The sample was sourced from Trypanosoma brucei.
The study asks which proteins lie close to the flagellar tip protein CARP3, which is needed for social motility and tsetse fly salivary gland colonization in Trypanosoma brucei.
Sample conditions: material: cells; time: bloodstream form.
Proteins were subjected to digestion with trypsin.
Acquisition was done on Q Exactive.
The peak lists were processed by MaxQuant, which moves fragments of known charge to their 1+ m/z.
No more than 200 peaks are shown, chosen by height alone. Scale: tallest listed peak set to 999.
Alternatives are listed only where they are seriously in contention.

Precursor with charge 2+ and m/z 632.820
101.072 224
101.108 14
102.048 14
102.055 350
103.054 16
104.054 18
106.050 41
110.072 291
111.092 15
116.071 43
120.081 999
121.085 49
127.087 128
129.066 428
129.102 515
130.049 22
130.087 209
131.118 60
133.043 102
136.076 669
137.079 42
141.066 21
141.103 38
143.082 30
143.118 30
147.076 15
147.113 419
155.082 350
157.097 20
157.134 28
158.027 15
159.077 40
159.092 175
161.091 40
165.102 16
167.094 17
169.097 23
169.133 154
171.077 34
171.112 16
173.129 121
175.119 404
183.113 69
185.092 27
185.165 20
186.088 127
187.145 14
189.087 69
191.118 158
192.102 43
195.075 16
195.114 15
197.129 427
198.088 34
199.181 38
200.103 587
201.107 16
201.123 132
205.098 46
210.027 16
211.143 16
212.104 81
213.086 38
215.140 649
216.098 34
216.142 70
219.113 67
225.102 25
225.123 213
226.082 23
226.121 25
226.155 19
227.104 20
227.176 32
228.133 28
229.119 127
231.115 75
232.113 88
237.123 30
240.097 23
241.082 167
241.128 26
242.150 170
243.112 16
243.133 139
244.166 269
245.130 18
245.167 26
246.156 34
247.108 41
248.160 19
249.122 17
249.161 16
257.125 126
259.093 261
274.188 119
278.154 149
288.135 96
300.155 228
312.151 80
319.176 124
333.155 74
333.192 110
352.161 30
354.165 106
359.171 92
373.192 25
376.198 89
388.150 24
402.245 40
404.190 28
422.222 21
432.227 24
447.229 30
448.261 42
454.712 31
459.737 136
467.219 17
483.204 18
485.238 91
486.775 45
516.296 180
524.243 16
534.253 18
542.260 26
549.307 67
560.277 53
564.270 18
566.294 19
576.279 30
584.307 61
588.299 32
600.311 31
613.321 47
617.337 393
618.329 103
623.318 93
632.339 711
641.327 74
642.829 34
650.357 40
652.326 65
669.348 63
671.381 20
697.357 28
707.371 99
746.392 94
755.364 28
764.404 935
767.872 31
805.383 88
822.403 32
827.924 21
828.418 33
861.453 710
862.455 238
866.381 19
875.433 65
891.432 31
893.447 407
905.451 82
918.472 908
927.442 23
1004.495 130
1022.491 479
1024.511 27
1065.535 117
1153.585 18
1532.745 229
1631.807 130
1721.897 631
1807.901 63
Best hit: GAAFGPGGTTAVMK
Chance of being right: 0.99
Modified residues: none | Molecular formula: C55H89N15O17S | Bond coverage: 11 of 13 | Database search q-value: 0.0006 | Species: Trypanosoma brucei | Residues whose order the peaks leave open: G1-A2, A11-V12
Peak assignments:
- a_2, 101.07
- imm(K), 101.11
- imm(M), 104.05
- imm(F), 120.08
- imm(F) isotope, 121.09
- b_2, 129.07
- y_1-H2O, 129.10
- y_1-NH3, 130.09
- y_1, 147.11
- internal GGT-H2O, 198.09
- b_3, 200.10
- b_3 isotope, 201.11
- internal GPG, 212.10
- internal GGT, 216.10
- y_2, 278.15
- internal FGPG, 359.17
- a_5, 376.20
- b_5, 404.19
- y_9-H2O 2+, 422.22
- y_4, 448.26
- y_10 2+, 459.74
- internal PGGTTA, 485.24
- y_5, 549.31
- y_12-NH3 2+, 560.28
- y_6, 650.36
- y_7, 707.37
- y_8-H2O, 746.39
- y_8, 764.40
- y_9, 861.45
- y_9 isotope, 862.46
- y_10, 918.47
- y_11, 1065.54